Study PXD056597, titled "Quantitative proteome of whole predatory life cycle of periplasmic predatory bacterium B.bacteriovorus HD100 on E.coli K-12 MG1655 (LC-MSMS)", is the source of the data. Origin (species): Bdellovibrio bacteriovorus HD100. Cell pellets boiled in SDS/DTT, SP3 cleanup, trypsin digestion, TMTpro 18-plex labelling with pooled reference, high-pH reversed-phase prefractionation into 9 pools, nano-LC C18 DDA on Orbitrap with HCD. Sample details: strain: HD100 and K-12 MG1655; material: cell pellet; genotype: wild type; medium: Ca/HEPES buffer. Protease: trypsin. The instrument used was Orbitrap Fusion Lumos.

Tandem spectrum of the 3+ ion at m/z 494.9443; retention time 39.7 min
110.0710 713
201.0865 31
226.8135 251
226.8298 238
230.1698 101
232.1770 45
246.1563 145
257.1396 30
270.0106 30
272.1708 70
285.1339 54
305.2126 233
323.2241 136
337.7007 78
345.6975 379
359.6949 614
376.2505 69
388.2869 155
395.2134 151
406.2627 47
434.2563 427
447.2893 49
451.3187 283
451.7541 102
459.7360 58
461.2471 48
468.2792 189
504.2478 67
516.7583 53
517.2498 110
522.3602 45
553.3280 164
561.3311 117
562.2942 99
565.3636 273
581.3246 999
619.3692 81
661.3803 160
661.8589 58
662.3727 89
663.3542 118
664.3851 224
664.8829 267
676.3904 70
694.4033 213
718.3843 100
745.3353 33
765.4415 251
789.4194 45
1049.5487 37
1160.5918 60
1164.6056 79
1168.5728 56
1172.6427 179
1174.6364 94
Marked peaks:
ion	m/z
y1	451.32
y2	565.36
y3	694.40
y4	765.44
y5++	451.75
b1	434.26
b2	581.32
b3	718.38
b3++	359.69
b4	789.42
b4++	395.21
b5++	459.74
b6++	516.76
y3-H2O	676.39
a1	406.26
a2	553.33
internal AE	201.09
internal FH-CO	257.14
internal FH	285.13
H immonium	110.07
tag ion	305.21
Candidates, best first:
* [TMTpro]-EFHAENK[TMTpro] | confident, 99%
Mods: a TMTpro tag on the N-terminus and a TMTpro tag on K7
Precursor mass error: -0.9 ppm
Explained intensity: 55%
Bonds covered: 6 of 6
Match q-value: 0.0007
From protein: CTP synthase (pyrG, Q6MPP0)
Position in protein: 404-410
Organism: Bdellovibrio bacteriovorus
Neutral mass: 1481.811 Da